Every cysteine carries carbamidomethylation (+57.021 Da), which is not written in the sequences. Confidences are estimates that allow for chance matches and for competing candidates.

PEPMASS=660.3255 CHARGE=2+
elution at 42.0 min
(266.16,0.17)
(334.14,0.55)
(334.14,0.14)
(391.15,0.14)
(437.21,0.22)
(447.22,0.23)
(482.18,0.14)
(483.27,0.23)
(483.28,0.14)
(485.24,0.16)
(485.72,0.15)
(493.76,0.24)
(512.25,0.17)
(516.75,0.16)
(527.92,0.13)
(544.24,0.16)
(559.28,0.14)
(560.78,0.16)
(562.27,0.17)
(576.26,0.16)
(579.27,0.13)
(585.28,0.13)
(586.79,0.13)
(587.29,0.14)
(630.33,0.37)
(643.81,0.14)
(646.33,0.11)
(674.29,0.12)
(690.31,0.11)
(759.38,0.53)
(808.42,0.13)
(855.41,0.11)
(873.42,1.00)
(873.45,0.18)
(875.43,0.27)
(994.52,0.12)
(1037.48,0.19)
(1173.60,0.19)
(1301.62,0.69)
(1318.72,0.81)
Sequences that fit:
* FGELNEFAQHK [high]
Modifications: none | Intensity explained: 45% | Bond coverage: 6 of 10 | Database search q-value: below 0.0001 | Protein match: Aspartate--tRNA ligase (aspS, A5FKJ2) | Measured neutral mass: 1318.636 Da | Residues the ladder does not order: G2-E3, A8-K11
Peaks accounted for:
m/z 266.16: y2-H2O
m/z 334.14: b3
m/z 437.21: y7 2+
m/z 447.22: b4
m/z 483.27: y4
m/z 485.24: y8-NH3 2+
m/z 493.76: y8 2+
m/z 544.24: b5-NH3
m/z 586.79: y10 2+
m/z 630.33: y5
m/z 690.31: b6
m/z 759.38: y6
m/z 855.41: y7-H2O
m/z 873.42: y7

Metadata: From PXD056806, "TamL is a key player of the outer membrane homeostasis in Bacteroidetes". The biological material was derived from Flavobacterium johnsoniae. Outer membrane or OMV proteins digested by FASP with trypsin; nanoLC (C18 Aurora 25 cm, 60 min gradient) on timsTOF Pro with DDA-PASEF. Sample conditions: medium: CYE medium. Protein cleavage by trypsin. Mass spectrometer used: timsTOF Pro.